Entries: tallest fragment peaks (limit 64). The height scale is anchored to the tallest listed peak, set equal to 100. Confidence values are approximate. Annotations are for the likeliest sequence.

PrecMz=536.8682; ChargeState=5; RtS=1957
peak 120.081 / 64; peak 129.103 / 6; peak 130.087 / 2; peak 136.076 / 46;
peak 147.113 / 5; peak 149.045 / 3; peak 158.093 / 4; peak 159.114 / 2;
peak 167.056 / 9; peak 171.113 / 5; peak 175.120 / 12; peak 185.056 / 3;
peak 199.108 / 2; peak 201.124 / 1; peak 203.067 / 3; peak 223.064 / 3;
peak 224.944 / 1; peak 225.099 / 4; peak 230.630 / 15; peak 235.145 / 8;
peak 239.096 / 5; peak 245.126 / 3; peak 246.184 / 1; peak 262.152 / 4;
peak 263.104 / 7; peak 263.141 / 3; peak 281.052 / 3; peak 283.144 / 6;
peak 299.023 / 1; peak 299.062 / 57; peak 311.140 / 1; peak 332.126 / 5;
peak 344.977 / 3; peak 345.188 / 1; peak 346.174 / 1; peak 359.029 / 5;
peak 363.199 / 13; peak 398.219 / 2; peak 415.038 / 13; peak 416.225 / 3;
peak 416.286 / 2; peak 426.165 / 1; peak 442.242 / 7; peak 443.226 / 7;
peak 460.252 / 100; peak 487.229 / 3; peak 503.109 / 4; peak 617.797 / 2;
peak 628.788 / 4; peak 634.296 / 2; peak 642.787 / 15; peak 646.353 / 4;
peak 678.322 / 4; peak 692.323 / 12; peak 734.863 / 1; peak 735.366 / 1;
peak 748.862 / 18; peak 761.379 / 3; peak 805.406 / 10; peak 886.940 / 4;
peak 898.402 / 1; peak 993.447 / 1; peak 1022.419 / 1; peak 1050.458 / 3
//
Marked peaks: y1 +R = 175.120 | y2 +S = 262.152 | y3 +T = 363.199 | y4 +P = 460.252 | y4++ = 230.630 | y6 +SV = 646.353 | y7 +D = 761.379 | b2 +YV = 263.141 | b4 +SH = 487.229 | b5 +F = 634.296 | b8 +ETE = 993.447 | b9 +G = 1050.458 | b11++ +PH = 642.787 | b12++ +V = 692.323 | b13++ +L = 748.862 | b14++ +L = 805.406 | b15++ +Y = 886.940 | y1-NH3 = 158.093 | y3-H2O = 345.188 | y3-NH3 = 346.174 | y4-H2O = 442.242 | y4-NH3 = 443.226 | b2-H2O = 245.126 | a2 = 235.145 | internal PT-CO = 171.113 | internal DS-H2O = 185.056 | internal PT = 199.108 | internal DS = 203.067 | internal SH = 225.099 | internal FD = 263.104 | internal YF-CO = 283.144 | internal YF = 311.140 | internal YFD = 426.165 | imm(F) = 120.081 | imm(Y) = 136.076
Candidate: YVSHFETEGPHVLLYFDSVPTSR
How sure: high
Other contenders: none found
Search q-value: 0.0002
Measured neutral mass: 2679.305 Da
Stretches of unproven order: Y1-V2, S3-H4, E6-E8, P10-H11, S18-V19

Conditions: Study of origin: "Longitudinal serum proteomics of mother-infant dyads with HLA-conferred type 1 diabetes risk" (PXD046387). Organism: Homo sapiens. The sample: material: serum; clinical group: HLA-conferred type 1 diabetes risk. Enzyme: trypsin. Precursors were fragmented using HCD; instrument: Q Exactive HF.